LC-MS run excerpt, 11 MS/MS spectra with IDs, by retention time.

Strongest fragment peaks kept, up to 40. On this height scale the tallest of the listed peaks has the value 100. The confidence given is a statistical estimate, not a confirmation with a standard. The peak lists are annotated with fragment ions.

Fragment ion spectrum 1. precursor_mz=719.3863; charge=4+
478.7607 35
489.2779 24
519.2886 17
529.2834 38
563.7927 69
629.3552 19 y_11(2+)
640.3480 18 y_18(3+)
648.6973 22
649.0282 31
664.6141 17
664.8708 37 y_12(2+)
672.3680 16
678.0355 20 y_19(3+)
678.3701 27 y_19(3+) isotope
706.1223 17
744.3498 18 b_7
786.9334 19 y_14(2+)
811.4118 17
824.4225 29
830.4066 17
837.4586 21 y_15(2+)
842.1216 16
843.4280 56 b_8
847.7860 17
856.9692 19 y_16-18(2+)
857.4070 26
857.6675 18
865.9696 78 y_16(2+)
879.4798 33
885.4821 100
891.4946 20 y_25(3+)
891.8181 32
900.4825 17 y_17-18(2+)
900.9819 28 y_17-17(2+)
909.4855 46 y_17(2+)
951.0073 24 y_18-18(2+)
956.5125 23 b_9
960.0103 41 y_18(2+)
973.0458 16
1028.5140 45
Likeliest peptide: AMLEDIAVLTSGTMIAEDLGLKLENVK
Probability correct: 90%
Modified residues: none

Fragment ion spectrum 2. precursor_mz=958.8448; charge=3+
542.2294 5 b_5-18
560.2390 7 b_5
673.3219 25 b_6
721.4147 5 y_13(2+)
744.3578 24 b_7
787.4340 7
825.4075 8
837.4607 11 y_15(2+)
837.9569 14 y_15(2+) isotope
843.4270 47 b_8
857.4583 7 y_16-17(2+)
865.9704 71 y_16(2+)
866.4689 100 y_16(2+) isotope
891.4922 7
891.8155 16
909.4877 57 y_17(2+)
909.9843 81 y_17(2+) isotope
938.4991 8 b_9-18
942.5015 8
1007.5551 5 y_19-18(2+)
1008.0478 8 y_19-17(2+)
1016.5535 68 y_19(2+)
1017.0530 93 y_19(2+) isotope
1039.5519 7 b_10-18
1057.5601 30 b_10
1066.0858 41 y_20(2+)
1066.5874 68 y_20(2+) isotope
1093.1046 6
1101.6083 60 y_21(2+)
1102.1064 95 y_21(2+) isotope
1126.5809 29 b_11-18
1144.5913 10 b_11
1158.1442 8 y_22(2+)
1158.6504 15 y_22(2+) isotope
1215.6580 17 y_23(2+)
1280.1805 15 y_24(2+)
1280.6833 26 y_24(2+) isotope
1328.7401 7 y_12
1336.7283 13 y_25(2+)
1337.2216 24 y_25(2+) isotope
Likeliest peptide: AMLEDIAVLTSGTMIAEDLGLKLENVK
Probability correct: 90%
Modified residues: none

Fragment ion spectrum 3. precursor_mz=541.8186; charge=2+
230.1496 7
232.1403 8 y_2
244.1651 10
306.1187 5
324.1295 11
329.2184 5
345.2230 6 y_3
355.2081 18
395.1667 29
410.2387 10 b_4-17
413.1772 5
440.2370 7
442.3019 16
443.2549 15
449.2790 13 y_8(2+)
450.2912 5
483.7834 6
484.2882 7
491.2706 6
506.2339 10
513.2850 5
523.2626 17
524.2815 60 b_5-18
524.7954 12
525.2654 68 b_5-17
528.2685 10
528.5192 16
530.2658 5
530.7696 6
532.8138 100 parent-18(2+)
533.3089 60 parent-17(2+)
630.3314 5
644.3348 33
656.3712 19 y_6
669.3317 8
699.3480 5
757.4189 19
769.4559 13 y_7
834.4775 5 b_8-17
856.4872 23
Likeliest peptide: QGKLDPVIGR
Probability correct: 85%
Modified residues: none

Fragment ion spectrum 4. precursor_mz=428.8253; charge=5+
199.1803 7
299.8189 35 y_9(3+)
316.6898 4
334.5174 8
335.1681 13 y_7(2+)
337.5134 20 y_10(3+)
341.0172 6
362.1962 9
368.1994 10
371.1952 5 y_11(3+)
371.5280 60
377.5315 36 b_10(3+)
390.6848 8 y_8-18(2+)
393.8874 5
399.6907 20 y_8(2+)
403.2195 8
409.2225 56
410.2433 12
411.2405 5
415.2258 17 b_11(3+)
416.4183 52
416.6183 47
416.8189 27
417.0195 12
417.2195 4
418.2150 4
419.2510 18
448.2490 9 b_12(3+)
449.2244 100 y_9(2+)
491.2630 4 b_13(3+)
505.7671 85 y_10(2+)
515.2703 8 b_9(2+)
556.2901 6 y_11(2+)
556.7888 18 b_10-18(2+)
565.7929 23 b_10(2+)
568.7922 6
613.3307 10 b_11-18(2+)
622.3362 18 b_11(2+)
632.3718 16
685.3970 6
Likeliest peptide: RVSIDKDNTTIVEGAGEHAK
Probability correct: 90%
Modified residues: none

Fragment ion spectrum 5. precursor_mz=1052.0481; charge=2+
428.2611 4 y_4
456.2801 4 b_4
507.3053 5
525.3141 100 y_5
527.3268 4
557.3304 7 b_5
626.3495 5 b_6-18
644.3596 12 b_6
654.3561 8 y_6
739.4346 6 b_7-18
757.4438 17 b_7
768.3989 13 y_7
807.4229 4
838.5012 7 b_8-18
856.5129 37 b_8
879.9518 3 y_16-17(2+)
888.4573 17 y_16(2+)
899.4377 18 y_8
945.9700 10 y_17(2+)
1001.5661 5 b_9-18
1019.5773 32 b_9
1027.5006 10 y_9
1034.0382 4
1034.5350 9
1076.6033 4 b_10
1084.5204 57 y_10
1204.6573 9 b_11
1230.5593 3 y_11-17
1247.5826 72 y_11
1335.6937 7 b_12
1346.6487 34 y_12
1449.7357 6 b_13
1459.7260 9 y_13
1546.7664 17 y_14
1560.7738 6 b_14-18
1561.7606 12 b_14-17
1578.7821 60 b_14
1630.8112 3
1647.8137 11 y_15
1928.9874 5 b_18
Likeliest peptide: VIDKTSLVYGQMNEPPGVR
Probability correct: 99%
Modified residues: none

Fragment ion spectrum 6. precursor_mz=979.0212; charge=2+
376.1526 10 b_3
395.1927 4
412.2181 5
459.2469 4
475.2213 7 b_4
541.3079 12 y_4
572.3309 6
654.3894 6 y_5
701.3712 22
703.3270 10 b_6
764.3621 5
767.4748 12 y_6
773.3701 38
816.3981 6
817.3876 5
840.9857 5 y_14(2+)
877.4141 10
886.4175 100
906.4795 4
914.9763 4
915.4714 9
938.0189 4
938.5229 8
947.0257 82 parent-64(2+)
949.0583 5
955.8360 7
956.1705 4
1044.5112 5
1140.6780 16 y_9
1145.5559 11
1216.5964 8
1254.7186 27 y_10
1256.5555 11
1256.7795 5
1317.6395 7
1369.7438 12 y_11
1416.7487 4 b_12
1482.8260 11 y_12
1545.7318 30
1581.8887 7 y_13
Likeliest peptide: M[Oxidation]EVVLDNPYILIHEKK
Probability correct: 99%
Modified residues: oxidation on M1

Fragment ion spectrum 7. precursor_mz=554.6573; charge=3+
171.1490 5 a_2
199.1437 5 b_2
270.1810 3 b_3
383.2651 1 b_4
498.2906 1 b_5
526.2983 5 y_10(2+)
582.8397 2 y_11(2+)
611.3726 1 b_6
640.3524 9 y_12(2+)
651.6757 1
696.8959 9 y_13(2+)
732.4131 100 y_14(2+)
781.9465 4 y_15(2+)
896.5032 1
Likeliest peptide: VVALDLGSLVAGTKYR
Probability correct: 90%
Modified residues: none

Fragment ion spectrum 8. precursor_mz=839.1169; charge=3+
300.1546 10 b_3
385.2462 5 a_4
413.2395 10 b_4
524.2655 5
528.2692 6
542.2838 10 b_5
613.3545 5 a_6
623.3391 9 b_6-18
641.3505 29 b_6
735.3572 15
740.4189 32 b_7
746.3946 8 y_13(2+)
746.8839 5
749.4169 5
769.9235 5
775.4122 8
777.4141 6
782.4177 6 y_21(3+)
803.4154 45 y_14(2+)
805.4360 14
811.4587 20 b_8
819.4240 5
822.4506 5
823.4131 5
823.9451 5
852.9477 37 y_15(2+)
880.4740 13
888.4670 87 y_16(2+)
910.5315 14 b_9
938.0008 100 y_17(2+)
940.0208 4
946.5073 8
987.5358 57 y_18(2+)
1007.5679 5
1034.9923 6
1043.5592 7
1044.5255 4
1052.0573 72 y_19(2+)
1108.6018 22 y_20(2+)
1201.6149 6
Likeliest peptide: LGEIEVVAVNDLTDTDHLAHLLK
Probability correct: 90%
Modified residues: none

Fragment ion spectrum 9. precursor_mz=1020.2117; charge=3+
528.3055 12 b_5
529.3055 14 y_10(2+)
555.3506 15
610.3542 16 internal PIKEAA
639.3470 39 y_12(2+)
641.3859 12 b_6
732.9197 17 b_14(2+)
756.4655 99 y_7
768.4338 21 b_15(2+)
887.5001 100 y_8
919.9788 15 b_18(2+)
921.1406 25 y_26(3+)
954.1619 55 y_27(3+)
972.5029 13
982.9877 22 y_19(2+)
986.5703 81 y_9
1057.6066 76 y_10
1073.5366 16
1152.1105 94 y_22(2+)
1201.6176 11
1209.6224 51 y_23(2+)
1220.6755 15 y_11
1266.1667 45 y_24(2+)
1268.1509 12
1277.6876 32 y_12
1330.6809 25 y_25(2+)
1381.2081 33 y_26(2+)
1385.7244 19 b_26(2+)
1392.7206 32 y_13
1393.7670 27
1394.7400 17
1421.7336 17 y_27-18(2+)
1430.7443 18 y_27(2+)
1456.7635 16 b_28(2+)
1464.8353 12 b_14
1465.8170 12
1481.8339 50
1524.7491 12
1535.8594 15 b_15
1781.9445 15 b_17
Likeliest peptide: VVVTEIDPIKGLEAAMDGYAVMPIKEAAK
Probability correct: 99%
Modified residues: none

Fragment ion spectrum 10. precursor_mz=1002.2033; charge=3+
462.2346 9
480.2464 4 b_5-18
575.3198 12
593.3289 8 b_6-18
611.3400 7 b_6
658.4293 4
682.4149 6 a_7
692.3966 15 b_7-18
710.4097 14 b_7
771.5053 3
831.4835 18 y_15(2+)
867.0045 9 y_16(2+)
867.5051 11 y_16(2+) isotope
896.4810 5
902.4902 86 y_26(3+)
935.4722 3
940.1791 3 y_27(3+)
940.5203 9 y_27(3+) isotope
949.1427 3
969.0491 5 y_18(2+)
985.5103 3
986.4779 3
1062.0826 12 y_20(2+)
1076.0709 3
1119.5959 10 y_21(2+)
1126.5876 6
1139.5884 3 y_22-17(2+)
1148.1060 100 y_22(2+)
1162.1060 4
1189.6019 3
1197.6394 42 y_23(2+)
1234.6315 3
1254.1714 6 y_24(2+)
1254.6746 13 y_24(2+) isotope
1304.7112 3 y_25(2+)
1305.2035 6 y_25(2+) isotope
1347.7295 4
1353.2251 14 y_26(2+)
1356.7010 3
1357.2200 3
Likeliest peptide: EGLPTLVGDEGGFAPSLASHEEAILLLLR
Probability correct: 90%
Modified residues: none

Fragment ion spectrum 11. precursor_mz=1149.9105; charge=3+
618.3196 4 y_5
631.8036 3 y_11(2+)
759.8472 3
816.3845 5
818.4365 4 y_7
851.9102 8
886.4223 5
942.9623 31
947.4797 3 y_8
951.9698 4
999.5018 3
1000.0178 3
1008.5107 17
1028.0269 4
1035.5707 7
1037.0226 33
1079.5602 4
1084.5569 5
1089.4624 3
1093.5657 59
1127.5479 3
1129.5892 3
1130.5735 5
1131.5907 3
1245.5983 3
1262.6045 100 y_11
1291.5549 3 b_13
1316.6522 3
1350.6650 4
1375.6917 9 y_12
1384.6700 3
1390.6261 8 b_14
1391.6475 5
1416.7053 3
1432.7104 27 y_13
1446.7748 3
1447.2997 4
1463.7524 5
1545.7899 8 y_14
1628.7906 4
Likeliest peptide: EVGGTDLATNMAMVGAIASILGIPSMESLEQSVR
Probability correct: 90%
Modified residues: none

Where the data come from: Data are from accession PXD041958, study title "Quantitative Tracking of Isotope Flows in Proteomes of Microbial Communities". The study develops a proteomic stable isotope probing method that identifies and quantifies 15N incorporation into thousands of proteins from microbial community samples. It was validated with acid mine drainage biofilm standards of known 15N enrichment and then used to follow 15N flow from established into regrowing biofilms over time. These runs are repeat injections of one dynamic SIP sample at the first time point. Sample conditions: organism: acid mine drainage microbial community; material: biofilm; time: time point 0; setting: laboratory bioreactor, 40 °C, aerobic. Protein cleavage by trypsin. Acquired on LTQ Orbitrap Velos with CID.